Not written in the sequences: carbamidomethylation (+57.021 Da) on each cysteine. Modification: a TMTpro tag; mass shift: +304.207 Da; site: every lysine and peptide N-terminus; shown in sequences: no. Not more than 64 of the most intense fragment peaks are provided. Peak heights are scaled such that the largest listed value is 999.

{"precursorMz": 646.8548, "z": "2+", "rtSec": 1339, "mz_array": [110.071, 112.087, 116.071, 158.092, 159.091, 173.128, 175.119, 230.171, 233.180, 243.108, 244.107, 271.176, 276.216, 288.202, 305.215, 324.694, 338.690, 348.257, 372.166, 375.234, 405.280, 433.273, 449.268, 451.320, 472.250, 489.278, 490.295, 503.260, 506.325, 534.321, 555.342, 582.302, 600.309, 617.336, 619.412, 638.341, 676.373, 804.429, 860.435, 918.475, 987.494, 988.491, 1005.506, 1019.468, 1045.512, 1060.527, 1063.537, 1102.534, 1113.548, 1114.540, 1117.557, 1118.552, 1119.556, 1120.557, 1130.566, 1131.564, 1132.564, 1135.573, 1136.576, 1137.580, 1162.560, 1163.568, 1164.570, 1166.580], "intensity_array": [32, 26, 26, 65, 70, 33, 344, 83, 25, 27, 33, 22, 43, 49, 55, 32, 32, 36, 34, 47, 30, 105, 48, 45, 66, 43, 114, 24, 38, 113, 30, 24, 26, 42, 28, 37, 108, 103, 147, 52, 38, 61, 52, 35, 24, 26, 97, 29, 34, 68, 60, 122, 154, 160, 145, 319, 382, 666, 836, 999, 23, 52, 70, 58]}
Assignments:
- y1, 175.119
- y2, 288.202
- y3, 375.234
- y4, 489.278
- y5, 617.336
- y7, 860.435
- b1, 433.273
- b2, 490.295
- b3, 676.373
- b4, 804.429
- b5, 918.475
- b6, 1005.506
- y1-NH3, 158.092
- y2-NH3, 271.176
- y4-NH3, 472.250
- y5-NH3, 600.309
- b6-H2O, 987.494
- a1, 405.280
- prec-NH3++, 638.341
- int(GWQ), 372.166
- immonium R-NH3, 112.087
- immonium W, 159.091
- cleaved tag, 305.215
Sequence: QGWQNSIR
How sure: near certain, 99%
Other candidates: n/a
Precursor error: -0.6 ppm
Bonds covered: 7 of 7
Order not fixed by the main ion series: none

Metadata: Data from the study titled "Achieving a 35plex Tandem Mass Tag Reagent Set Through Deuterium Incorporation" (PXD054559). Organism(s): Homo sapiens. Sample details: material: cells. Enzyme used for proteolysis: trypsin. Peptide fragmentation: HCD.